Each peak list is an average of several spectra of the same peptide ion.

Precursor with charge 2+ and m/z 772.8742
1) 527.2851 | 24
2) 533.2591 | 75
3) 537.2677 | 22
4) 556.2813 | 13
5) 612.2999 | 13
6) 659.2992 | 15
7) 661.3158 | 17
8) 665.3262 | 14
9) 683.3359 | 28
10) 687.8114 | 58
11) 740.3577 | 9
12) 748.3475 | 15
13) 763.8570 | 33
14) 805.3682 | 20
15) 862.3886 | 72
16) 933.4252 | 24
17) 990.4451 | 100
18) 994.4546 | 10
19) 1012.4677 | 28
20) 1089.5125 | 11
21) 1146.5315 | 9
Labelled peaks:
533.2591: y5
661.3158: y6 +Q
748.3475: y7 +S
805.3682: y8 +G
862.3886: y9 +G
933.4252: y10 +A
990.4451: y11 +G
1089.5125: y12 +V
1146.5315: y13 +G
659.2992: y16^2 +GGG
687.8114: y17^2 +G
612.2999: b9
683.3359: b10 +A
740.3577: b11 +G
1012.4677: b14 +GSQ
537.2677: b8-H2O
665.3262: b10-H2O
994.4546: b14-H2O
763.8570: p-H2O^2
Top candidate: GIGGGGGVGAGGSQPSSSR - confident
Modifications: none | Chemical formula: C60H101N23O25 | Monoisotopic mass: 1543.7339 Da | Cleavages seen: 11 of 18

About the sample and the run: Origin (species): Zea mays. MS2 fragmentation method: CID.